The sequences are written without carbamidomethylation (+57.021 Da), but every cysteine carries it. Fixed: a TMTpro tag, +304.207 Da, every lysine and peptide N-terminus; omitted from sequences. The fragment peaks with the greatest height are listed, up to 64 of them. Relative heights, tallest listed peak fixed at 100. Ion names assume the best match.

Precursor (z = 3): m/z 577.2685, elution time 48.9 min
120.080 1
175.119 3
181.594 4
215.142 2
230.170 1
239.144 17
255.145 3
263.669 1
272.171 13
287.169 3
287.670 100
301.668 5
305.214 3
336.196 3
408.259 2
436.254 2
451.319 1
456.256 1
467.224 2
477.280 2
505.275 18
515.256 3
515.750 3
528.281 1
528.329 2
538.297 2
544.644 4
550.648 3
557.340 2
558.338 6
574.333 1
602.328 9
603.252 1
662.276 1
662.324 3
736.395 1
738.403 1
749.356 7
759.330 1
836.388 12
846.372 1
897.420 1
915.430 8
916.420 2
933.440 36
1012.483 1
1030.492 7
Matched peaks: y1 +R 175.12 | y2 +P 272.17 | y4 +NE 515.26 | y5 +F 662.32 | y6 +S 749.36 | y7 +S 836.39 | y8 +P 933.44 | y8^2+ 467.22 | y9 +P 1030.49 | y9^2+ 515.75 | b1 +M 436.25 | b2 +S(ph) 603.25 | y2-17 255.15 | y8-18 915.43 | y8-17 916.42 | y9-18 1012.48 | b2-98 505.28 | b3-98 602.33 | a1 408.26 | int PSSFNE 662.28 | imm(F) 120.08 | whole tag 305.21
Candidate sequences:
- MS(ph)PPPSSFNEPR - 0.99
Elemental formula: C66[13C]7H114N17[15N]2O25PS
Error: -1.8 ppm
Bonds covered: 10 of 11
Residues the ladder does not order: N9-E10

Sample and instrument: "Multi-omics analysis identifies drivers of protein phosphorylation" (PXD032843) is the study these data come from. This one is from Mus musculus. The digesting enzyme was trypsin. Method used for fragmentation: HCD.